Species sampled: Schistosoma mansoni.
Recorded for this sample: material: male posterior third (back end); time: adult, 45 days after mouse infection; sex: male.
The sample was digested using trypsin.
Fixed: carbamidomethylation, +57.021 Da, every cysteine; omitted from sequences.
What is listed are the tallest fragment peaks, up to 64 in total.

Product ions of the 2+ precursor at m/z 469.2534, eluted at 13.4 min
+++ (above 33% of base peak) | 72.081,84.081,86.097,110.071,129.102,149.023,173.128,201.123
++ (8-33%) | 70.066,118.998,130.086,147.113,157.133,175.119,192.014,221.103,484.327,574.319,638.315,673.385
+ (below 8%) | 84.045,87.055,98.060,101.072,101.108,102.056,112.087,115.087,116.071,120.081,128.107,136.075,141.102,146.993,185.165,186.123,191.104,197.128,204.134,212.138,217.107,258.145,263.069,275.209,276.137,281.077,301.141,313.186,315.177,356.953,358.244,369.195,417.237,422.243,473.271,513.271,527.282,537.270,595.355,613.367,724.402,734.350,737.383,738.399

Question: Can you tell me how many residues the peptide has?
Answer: 8 residues long.

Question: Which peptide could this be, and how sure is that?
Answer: {"SLVTDM(+15.99)KK": "high"}

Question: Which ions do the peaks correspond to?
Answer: imm V = 72.081, imm K-NH3 = 84.081, imm L/I = 86.097, imm K = 101.108, y1-H2O = 129.102, y1-NH3 = 130.086, y1 = 147.113, a2 = 173.128, b2 = 201.123, y2 = 275.209, y3-CH4SO = 358.244, y6^2 = 369.195, y3 = 422.243, y4-CH4SO = 473.271, y4 = 537.270, y5-CH4SO = 574.319, y5 = 638.315, y6-CH4SO = 673.385, y6 = 737.383